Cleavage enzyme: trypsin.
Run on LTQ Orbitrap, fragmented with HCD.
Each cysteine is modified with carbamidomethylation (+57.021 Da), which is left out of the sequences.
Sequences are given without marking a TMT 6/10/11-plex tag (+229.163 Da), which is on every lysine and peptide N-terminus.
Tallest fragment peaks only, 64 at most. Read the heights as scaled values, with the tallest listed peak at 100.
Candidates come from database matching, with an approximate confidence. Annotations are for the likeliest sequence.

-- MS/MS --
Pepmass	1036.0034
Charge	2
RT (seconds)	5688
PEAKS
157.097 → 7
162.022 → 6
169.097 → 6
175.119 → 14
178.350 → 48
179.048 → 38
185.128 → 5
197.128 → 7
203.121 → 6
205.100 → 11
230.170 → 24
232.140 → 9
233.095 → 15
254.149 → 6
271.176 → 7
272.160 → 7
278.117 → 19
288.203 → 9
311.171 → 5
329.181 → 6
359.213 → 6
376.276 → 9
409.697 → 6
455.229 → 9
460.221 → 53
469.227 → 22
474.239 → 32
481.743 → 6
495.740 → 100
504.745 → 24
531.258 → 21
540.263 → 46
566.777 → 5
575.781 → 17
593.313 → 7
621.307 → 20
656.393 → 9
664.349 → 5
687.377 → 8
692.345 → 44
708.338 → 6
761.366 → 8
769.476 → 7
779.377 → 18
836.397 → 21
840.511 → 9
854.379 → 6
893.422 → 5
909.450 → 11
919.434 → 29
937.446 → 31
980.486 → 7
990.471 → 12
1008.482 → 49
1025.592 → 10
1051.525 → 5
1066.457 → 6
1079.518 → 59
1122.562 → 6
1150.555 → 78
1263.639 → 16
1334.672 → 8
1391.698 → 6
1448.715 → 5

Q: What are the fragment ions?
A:
mz,ion
179.05,y1
185.13,internal AL
205.10,internal TM-CO
230.17,cleaved tag
233.10,internal TM
254.15,internal GIT-H2O
272.16,internal GIT
278.12,y2
329.18,internal GGIT
359.21,b1
474.24,b2
593.31,a3
621.31,b3
664.35,a4
692.35,b4
761.37,b5-H2O
779.38,b5
836.40,b6
909.45,a7
919.43,b7-H2O
937.45,b7
980.49,a8
990.47,b8-H2O
1008.48,b8
1051.53,a9
1079.52,b9
1122.56,a10
1150.56,b10
1263.64,b11
1334.67,b12
1391.70,b13
1448.72,b14

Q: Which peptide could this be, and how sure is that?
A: EDFASGTAAALAGGITMVC
How sure: very high
Other candidates: none found

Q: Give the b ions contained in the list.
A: b1, b2, b3, b4, b5, b6, b7, b8, b9, b10, b11, b12, b13 and b14.

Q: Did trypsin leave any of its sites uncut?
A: Zero.

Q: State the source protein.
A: Multifunctional protein CAD (CAD, P27708, Homo sapiens), residues 1483 to 1501.

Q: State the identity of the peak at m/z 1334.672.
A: At m/z 1334.672: b12, corresponding to the first 12 residues (EDFASGTAAALA), charge 1+.